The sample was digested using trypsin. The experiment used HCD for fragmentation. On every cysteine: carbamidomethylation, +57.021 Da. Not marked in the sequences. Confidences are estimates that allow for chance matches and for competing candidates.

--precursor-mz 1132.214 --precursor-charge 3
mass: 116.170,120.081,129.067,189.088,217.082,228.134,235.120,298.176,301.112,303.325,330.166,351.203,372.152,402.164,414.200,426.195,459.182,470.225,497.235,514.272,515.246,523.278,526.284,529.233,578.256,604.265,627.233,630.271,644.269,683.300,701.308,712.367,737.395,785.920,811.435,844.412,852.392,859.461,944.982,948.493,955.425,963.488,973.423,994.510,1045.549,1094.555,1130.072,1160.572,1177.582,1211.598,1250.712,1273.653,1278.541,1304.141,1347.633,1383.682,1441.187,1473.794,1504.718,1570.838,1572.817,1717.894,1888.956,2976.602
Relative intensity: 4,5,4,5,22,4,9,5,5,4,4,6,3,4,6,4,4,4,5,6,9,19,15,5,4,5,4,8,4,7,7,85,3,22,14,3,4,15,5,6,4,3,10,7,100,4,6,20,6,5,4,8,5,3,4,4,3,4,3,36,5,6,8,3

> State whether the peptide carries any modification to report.
No, none to report.

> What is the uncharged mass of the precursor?
3393.620 Da, calculated as (m/z − 1.00728) × 3.

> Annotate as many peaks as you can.
- 120.081: imm(F)
- 129.067: int(GA)
- 189.088: a2
- 217.082: b2
- 228.134: int(LGG)
- 235.120: int(PH)
- 298.176: int(PSL)
- 301.112: int(GGAD)
- 330.166: b3
- 351.203: y3
- 426.195: b5-18
- 497.235: b6-18
- 514.272: y4
- 515.246: b6
- 523.278: y9^2
- 526.284: int(PSLID)
- 630.271: b7
- 683.300: b8-18
- 701.308: b8
- 712.367: y6
- 737.395: y13^2
- 785.920: y14^2
- 811.435: y7
- 859.461: y15^2
- 944.982: y17^2
- 948.493: y8
- 955.425: b11-18
- 973.423: b11
- 994.510: y18^2
- 1045.549: y9
- 1094.555: y20^2
- 1130.072: y21^2
- 1160.572: y10
- 1211.598: y22^2
- 1273.653: y11
- 1278.541: b14
- 1304.141: y24^2
- 1441.187: b29^2
- 1473.794: y13
- 1504.718: y29^2
- 1570.838: y14
- 1717.894: y15
- 1888.956: y17

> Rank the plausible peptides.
{"TDLGGADASNAYAAEVGNFPSLIDPHVPTYGFK": 0.99}

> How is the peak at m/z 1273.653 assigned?
What appears at m/z 1273.653 is y11, namely the last 11 residues (IDPHVPTYGFK), charge 1+.

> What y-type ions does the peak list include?
y3, y4, y6, y7, y8, y9, y10, y11, y13, y14, y15, y17, y18, y20, y21, y22, y24 and y29.

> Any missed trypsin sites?
None.